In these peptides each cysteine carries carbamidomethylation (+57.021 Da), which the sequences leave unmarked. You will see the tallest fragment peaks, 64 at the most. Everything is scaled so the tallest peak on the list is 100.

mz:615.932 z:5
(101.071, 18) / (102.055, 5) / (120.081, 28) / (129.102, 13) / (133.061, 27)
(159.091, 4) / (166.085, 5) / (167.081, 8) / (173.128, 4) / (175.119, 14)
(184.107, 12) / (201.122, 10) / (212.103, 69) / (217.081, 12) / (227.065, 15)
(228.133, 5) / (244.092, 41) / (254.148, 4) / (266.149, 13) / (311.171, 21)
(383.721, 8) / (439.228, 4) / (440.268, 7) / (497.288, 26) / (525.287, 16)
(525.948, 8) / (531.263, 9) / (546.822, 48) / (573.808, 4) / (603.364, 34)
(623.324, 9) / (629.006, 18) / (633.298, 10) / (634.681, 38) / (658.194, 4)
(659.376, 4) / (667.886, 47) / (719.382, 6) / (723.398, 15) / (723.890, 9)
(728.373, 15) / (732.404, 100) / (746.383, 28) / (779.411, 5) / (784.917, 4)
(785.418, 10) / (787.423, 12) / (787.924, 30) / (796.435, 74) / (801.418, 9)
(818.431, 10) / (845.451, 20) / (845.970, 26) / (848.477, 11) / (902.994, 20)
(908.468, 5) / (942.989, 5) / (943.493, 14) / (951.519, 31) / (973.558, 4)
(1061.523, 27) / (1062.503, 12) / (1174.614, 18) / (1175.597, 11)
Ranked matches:
1) DQFNKLVTDLPNVQEEIVNIHNALRR (prob. 99%)
Modified residues: none
Protein's organism: Homo sapiens
Measured neutral mass: 3074.624 Da
Order taken from the database: D1-Q2, F3-K5, T8-D9, H21-R25
Peak labels:
  101.071 imm(Q)
  102.055 imm(E)
  120.081 imm(F)
  173.128 int(VT-CO)
  175.119 y1
  184.107 int(PN-CO)
  201.122 int(VT)
  212.103 int(PN)
  217.081 int(TD)
  227.065 b2-NH3
  228.133 int(VQ)
  244.092 b2
  311.171 int(PNV)
  383.721 y6²⁺
  439.228 int(PNVQ)
  440.268 y7²⁺
  497.288 y8²⁺
  531.263 b9²⁺
  546.822 y9²⁺
  603.364 y10²⁺
  633.298 b5
  634.681 y16³⁺
  659.376 y11-NH3²⁺
  667.886 y11²⁺
  723.398 y12-H2O²⁺
  723.890 y12-NH3²⁺
  728.373 b6-H2O
  732.404 y12²⁺
  746.383 b6
  787.423 y13-H2O²⁺
  787.924 y13-NH3²⁺
  796.435 y13²⁺
  845.451 b7
  845.970 y14²⁺
  902.994 y15²⁺
  951.519 y16²⁺
  1061.523 b9
  1174.614 b10

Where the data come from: The origin of the sample is Homo sapiens. The sample: material: ejaculated spermatozoa. Digestion of the proteins employed trypsin. Fragmentation mode: HCD.